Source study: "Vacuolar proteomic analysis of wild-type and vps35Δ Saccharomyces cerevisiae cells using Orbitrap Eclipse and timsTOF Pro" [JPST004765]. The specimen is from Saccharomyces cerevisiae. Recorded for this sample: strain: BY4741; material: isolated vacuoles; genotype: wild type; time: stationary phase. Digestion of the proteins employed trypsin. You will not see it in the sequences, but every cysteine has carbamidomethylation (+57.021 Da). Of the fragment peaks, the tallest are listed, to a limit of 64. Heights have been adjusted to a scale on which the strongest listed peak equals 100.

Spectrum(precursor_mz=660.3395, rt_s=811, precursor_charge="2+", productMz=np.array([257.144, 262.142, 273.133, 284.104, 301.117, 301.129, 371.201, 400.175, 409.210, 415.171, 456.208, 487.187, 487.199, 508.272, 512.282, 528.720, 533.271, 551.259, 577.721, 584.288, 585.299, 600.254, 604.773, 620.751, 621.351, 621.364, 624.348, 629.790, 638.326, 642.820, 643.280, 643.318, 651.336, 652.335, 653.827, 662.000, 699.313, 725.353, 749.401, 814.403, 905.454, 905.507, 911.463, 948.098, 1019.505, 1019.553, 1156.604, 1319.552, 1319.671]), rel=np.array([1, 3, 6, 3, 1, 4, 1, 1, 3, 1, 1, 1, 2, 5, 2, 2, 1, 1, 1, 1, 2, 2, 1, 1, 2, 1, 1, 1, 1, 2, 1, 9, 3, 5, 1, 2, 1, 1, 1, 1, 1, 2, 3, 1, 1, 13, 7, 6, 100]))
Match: YHNANVIVFDK - near certain
Calculated monoisotopic mass: 1318.6670 Da
Precursor mass error: -1.9 ppm
Intensity explained: 71%
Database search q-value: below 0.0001
Protein match: Dipeptidyl aminopeptidase B (DAP2, P18962)
Residues: 793-803
Precursor neutral mass: 1318.664 Da
Peak identities: parent (1319.671) | y9 (1019.553) | y10 (1156.604) | a2 (273.133) | y4 (508.272) | b2 (301.129) | b8 (911.463) | y2 (262.142) | parent-H2O²⁺ (651.336) | y3 (409.210) | b5 (600.254) | y8 (905.507) | b3 (415.171) | b6 (699.313) | y5 (621.364)